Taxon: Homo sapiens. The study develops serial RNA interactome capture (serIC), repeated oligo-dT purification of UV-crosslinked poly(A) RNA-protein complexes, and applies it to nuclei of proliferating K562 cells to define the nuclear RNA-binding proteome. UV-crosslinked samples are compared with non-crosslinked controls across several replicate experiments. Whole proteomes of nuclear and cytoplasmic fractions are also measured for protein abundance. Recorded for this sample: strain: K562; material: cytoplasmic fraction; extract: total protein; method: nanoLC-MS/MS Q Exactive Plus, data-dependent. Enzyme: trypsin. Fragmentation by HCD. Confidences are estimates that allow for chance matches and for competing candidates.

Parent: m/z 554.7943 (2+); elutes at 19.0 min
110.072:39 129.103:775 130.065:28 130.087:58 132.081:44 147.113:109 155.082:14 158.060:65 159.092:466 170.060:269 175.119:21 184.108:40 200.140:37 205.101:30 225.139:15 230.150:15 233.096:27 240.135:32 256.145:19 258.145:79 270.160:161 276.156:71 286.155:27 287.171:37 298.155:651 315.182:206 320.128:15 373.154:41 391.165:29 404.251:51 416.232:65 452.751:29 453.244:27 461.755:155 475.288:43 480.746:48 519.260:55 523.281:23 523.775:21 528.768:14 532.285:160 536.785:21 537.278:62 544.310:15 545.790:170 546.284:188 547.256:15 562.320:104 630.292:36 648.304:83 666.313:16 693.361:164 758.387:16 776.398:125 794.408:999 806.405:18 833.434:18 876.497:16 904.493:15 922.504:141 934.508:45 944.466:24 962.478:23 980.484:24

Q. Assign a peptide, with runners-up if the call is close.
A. WKTMSAKEK
Posterior probability: 99%

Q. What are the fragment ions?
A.
794.41  y7
129.10  y1-H2O
298.16  b2-NH3
159.09  imm(W)
315.18  b2
546.28  precursor-NH3^2
545.79  precursor-H2O^2
693.36  y6
461.76  y8^2
922.50  y8
776.40  y7-H2O
147.11  y1
562.32  y5
258.15  y2-H2O
276.16  y2
416.23  b3
130.09  y1-NH3
404.25  y3
475.29  y4
287.17  int SAK
200.14  int AK
205.10  int TM-CO
452.75  y8-H2O^2
391.17  int TMSA
233.10  int TM
453.24  y8-NH3^2
944.47  b8-H2O
962.48  b8
833.43  b7
230.15  int KT
320.13  int TMS
544.31  y5-H2O
904.49  y8-H2O

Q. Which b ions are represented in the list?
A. b2, b3, b7 and b8.

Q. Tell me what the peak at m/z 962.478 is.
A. That peak, m/z 962.478, is b8: the first 8 residues (WKTMSAKE), charge 1+.

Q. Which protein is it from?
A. High mobility group protein B1 (HMGB1, P09429), residues 49 to 57 (not unique: other genes encoding it, 2).